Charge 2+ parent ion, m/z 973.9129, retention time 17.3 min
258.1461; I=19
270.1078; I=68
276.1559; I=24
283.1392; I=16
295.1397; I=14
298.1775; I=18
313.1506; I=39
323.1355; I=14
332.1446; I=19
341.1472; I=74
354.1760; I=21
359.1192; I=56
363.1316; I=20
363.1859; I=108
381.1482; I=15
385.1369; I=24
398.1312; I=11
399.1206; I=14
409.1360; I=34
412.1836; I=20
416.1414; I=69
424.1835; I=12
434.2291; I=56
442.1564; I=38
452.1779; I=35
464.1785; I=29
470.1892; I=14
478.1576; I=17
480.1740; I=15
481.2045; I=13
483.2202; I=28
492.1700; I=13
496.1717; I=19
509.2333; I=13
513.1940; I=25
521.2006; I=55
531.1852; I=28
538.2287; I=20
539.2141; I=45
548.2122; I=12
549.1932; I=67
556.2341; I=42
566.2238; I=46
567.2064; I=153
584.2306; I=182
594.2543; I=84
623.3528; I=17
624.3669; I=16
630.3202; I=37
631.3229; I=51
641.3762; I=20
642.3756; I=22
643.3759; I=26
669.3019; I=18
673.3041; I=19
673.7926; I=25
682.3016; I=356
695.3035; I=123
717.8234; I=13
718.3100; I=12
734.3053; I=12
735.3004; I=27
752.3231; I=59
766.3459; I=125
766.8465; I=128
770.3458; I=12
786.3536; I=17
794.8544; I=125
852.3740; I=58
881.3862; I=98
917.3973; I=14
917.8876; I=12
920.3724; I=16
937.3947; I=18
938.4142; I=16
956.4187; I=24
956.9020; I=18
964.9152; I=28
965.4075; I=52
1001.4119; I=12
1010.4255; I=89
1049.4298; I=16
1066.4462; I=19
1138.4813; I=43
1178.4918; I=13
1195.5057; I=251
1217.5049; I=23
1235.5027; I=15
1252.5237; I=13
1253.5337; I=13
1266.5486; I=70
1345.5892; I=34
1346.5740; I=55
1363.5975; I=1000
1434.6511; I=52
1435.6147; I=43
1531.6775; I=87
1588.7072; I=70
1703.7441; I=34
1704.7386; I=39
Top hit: NEN[Deamidated]GPAPAGQEWTC[Carbamidomethyl]ASEK, 98%
Mods: deamidation on N3 and carbamidomethylation on C14
Elemental formula: C80H119N23O32S
Share of listed intensity explained: 81%
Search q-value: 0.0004
From protein: Lipoprotein (MXAN_6574, Q1CY27)
Species: Myxococcus xanthus
Precursor neutral mass: 1945.811 Da
What each peak is:
258.1461,y2-18
270.1078,N[Deamidated]GP internal
276.1559,y2
341.1472,N[Deamidated]GPA internal
354.1760,PAGQ internal
359.1192,b3
363.1859,y3
398.1312,b4-18
399.1206,b4-17
416.1414,b4
434.2291,y4
483.2202,PAGQE internal
496.1717,b5-17
513.1940,b5
556.2341,a6
566.2238,b6-18
567.2064,b6-17
584.2306,b6
594.2543,y5
669.3019,PAGQEW internal
673.3041,y12-18^2
673.7926,y12-17^2
682.3016,y12^2
695.3035,y6
717.8234,y13^2
734.3053,b8-18
735.3004,b8-17
752.3231,b8
766.3459,y14^2
766.8465,y14^2+i
786.3536,y15-17^2
794.8544,y15^2
852.3740,y16^2
881.3862,y7
920.3724,b10-17
937.3947,b10
964.9152,precursor-18^2
965.4075,precursor-17^2
1010.4255,y8
1049.4298,b11-17
1066.4462,b11
1138.4813,y9
1178.4918,y10-17
1195.5057,y10
1235.5027,b12-17
1252.5237,b12
1253.5337,b12+i
1266.5486,y11
1345.5892,y12-18
1346.5740,y12-17
1363.5975,y12
1434.6511,y13
1531.6775,y14
1588.7072,y15
1703.7441,y16
1704.7386,y16+i

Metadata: Biological source: Myxococcus xanthus DK 1622. The sample: strain: DK1622 background; material: cells. Protease for the digest: trypsin. The peptide ions were fragmented by HCD; the mass spectrometer was Orbitrap Exploris 480.